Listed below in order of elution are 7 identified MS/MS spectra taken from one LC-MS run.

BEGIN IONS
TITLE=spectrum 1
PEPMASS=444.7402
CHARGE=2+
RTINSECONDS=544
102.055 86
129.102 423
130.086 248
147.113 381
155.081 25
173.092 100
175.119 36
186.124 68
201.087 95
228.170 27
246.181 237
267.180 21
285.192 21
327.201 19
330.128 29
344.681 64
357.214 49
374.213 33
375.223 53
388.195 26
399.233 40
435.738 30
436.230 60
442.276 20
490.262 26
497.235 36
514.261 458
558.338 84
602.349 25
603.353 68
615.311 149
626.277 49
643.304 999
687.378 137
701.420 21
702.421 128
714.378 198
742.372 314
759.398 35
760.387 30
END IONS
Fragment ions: 147.113 is y1, 246.181 is y2, 375.223 is y3, 399.233 is b3, 514.261 is b4, 643.304 is b5, 742.372 is b6, 129.102 is y1-H2O, 130.086 is y1-NH3, 228.170 is y2-H2O, 357.214 is y3-H2O, 497.235 is b4-NH3, 626.277 is b5-NH3, 615.311 is a5, 714.378 is a6, 435.738 is parent-H2O 2+, 436.230 is parent-NH3 2+, 102.055 is imm. E
Match: RLEDEVK
Estimated confidence: high, 90%
Modifications: none | Molecular formula: C37H65N11O14 | Calculated mass: 887.4712 Da | Mass error: -6.1 ppm | Order not fixed by the main ion series: R1-E3

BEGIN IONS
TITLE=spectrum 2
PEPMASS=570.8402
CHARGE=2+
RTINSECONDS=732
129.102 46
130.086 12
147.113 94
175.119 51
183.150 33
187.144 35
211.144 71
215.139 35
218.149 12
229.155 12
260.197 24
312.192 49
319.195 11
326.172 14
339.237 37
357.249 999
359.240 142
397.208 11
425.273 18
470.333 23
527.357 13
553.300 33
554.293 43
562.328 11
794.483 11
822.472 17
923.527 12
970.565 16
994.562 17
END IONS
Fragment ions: 147.113 is y1, 218.149 is y2, 319.195 is y3, 970.565 is y9, 822.472 is b8, 923.527 is b9, 994.562 is b10, 129.102 is y1-H2O, 130.086 is y1-NH3, 794.483 is a8, 562.328 is parent-NH3 2+
Match: AVGERIPVTAK
Estimated confidence: high, 90%
Modifications: none | Molecular formula: C50H89N15O15 | Calculated mass: 1139.6663 Da | Mass error: -0.4 ppm | Order not fixed by the main ion series: A1-V2, G3-V8

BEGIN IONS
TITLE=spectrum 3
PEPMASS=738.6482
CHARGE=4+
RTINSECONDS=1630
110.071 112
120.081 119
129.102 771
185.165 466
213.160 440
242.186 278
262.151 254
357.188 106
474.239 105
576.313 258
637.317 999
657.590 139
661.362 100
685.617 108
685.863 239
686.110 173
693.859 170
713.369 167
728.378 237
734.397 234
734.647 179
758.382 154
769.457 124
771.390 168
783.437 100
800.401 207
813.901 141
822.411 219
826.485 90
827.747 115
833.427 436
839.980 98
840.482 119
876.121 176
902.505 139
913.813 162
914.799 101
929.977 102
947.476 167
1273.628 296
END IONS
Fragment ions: 262.151 is y2, 576.313 is y5, 713.369 is y6, 357.188 is y6 2+, 800.401 is y7, 947.476 is y8, 474.239 is y8 2+, 1273.628 is y12, 637.317 is y12 2+, 693.859 is y13 2+, 758.382 is y14 2+, 822.411 is y15 2+, 929.977 is y17 2+, 728.378 is y21 3+, 771.390 is y22 3+, 833.427 is y23 3+, 876.121 is y24 3+, 913.813 is y25 3+, 213.160 is b2, 769.457 is b6, 826.485 is b7, 783.437 is b14 2+, 839.980 is b15 2+, 813.901 is y15-NH3 2+, 185.165 is a2, 734.397 is parent-NH3 4+, 242.186 is int. LK, 110.071 is imm. H, 120.081 is imm. F, 734.647 is parent-NH3 4+ isotope, 840.482 is b15 2+ isotope
Match: LVLKWEGPGLSKQEIPASAFSHGKESR
Estimated confidence: very high, 99%
Modifications: none | Molecular formula: C133H211N37O39 | Calculated mass: 2950.5665 Da | Mass error: -0.9 ppm | Order not fixed by the main ion series: L1-V2, P8-L10, S11-K12, P16-A19, G23-E25, S26-R27

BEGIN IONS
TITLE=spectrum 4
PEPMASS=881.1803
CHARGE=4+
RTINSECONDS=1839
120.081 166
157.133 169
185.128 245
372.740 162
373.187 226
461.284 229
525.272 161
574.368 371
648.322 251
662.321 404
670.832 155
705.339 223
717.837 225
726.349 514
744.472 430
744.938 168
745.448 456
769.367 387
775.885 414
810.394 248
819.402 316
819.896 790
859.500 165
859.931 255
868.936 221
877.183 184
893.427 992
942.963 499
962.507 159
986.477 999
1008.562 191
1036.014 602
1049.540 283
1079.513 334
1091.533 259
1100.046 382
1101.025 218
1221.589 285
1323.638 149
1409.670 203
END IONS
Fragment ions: 461.284 is y4, 574.368 is y5, 744.472 is y7, 372.740 is y7 2+, 859.500 is y8, 962.507 is y9, 1049.540 is y10, 525.272 is y10 2+, 1221.589 is y12, 1409.670 is y14, 705.339 is y14 2+, 769.367 is y16 2+, 819.896 is y17 2+, 893.427 is y18 2+, 942.963 is y19 2+, 986.477 is y20 2+, 1036.014 is y21 2+, 1100.046 is y22 2+, 185.128 is b2, 1079.513 is b10, 1323.638 is b12, 662.321 is b12 2+, 726.349 is b13 2+, 775.885 is b14 2+, 819.402 is b15 2+, 868.936 is b16 2+, 717.837 is b13-NH3 2+, 810.394 is b15-H2O 2+, 859.931 is b16-H2O 2+, 1091.533 is b21-H2O 2+, 157.133 is a2, 373.187 is int. PFQ, 120.081 is imm. F
Match: IAEAEHEKGNPFQVSVFTGASTGDSCDGILSRAK
Estimated confidence: very high, 99%
Modifications: none | Molecular formula: C150H237N43O53S | Calculated mass: 3520.6893 Da | Mass error: +0.8 ppm | Order not fixed by the main ion series: I1-A2, E3-N10, P11-F12, G19-A20, S21-T22, G23-D24, G28-I29, S31-K34

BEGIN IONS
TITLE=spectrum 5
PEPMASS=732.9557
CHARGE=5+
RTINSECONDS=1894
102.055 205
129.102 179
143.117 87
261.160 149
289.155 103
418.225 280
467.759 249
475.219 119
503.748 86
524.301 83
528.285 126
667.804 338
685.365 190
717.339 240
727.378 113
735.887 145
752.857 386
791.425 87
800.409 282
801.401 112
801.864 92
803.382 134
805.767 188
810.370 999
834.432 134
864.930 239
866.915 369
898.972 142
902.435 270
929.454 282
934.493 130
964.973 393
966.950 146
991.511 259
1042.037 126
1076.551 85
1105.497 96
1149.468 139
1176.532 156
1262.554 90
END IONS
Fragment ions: 667.804 is y10 2+, 717.339 is y11 2+, 752.857 is y12 2+, 810.370 is y13 2+, 866.915 is y14 2+, 902.435 is y15 2+, 966.950 is y16 2+, 1076.551 is b10, 685.365 is b13 2+, 735.887 is b14 2+, 800.409 is b15 2+, 864.930 is b16 2+, 929.454 is b17 2+, 964.973 is b18 2+, 801.864 is y13-NH3 2+, 727.378 is b14-NH3 2+, 102.055 is imm. E
Match: TGGYRDALKNPPVTEEEAIDAVNEMNRYQSHR
Estimated confidence: high, 90%
Modifications: none | Molecular formula: C154H242N48O54S | Calculated mass: 3659.7387 Da | Mass error: +0.9 ppm | Order not fixed by the main ion series: T1-N10, P11-V13, N23-R32

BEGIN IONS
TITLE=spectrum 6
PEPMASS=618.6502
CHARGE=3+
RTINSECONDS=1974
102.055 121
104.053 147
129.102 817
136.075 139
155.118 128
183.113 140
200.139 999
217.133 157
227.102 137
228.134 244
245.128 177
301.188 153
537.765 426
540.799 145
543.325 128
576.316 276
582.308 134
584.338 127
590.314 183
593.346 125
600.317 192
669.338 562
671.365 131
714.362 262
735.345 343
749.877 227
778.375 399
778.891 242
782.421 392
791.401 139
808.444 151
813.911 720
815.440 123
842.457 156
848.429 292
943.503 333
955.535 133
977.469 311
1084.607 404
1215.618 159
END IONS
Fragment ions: 301.188 is y3, 600.317 is y6, 714.362 is y7, 842.457 is y8, 955.535 is y9, 1215.618 is y11, 749.877 is y13 2+, 813.911 is y15 2+, 228.134 is b2, 129.102 is y1-H2O, 200.139 is a2, 102.055 is imm. E, 104.053 is imm. M
Match: NIAGPWMELKNPCVGPK
Estimated confidence: very high, 99%
Modifications: none | Molecular formula: C83H132N22O22S2 | Calculated mass: 1852.9328 Da | Mass error: -2.2 ppm | Order not fixed by the main ion series: N1-I2, A3-G4, P5-W6, M7-E8, P12-V14, G15-K17
Likely also present: MQVRVSLEKLSLYMR, 3+, precursor 618.34. Ions: 582.308 is y4, 669.338 is y5, 782.421 is y6, 943.503 is b8

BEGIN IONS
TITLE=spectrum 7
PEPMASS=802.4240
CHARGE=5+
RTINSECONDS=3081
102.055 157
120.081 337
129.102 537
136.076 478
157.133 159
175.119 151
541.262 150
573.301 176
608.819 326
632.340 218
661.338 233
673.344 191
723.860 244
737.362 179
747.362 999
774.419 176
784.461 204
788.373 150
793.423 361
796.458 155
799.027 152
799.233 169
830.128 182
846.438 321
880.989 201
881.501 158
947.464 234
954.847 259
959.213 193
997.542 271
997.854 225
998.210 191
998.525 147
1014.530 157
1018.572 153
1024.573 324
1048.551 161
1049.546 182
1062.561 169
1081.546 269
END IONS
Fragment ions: 175.119 is y1, 632.340 is y5, 747.362 is y6, 846.438 is y7, 947.464 is y8, 661.338 is b11 2+, 774.419 is b13 2+, 880.989 is b15 2+, 954.847 is b24 3+, 997.542 is b26 3+, 799.027 is parent-NH3 5+, 102.055 is imm. E, 120.081 is imm. F, 799.233 is parent-NH3 5+ isotope
Match: GFNNTRFQDKILIVNLSQLERVFEAGATVDENTLR
Estimated confidence: high, 90%
Modifications: none | Molecular formula: C176H283N51O56 | Calculated mass: 4007.0865 Da | Mass error: -0.7 ppm | Order not fixed by the main ion series: G1-I11, V14-N15, L16-E24, A25-G26, E31-L34

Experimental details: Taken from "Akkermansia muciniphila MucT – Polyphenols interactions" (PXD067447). The biological source of the sample is Akkermansia muciniphila ATCC BAA-835. Conditions of this sample: strain: MucT (ATCC BAA-835); material: cells; medium: basal medium; treatment: vehicle control; time: 21 h. Proteins were proteolysed with trypsin. MS2 spectra: HCD, acquired on Orbitrap Exploris 480.